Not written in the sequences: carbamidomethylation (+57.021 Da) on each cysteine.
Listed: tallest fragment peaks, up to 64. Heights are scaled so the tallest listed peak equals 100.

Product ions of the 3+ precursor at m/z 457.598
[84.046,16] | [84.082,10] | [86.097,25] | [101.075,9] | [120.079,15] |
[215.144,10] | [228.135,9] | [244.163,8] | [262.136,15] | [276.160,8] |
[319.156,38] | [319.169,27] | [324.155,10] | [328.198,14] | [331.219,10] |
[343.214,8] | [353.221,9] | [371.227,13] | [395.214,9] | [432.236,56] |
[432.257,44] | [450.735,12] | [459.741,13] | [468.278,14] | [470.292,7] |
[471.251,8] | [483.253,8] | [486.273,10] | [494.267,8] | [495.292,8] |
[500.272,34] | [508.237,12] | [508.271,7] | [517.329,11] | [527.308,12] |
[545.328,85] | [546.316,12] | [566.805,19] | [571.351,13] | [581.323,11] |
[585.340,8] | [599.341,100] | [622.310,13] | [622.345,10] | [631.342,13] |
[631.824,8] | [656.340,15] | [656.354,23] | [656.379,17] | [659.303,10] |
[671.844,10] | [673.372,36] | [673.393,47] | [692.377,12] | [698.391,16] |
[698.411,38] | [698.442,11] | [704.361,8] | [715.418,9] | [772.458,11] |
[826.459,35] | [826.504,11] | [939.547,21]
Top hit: KLEEVVQILGDK (99%)
Mods: none
Calculated monoisotopic mass: 1369.7817 Da
Share of listed intensity explained: 50%
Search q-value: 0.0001
From protein: Inosine triphosphate pyrophosphatase (ITPA, Q9BY32)
Location: 19-30
Organism: Homo sapiens
Neutral mass: 1369.772 Da
Annotated peaks:
84.05	imm(E-18)
84.08	imm(K-17)
86.10	imm(L/I)
228.14	internal-VQ
262.14	y2
319.16	y3
328.20	y6-18^2
353.22	b3-18
371.23	b3
483.25	b4-17
500.27	b4
545.33	y5
546.32	b10-18^2
581.32	b5-18
599.34	b5
656.35	y6-17
673.39	y6
698.41	b6
772.46	y7
826.46	b7
939.55	b8

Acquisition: Organism(s): Homo sapiens. Conditions of this sample: strain: 201B7 induced pluripotent stem cell line (passage 32); material: cell lysate tryptic digest. Protein digestion was performed with trypsin. The instrument used was TripleTOF 5600.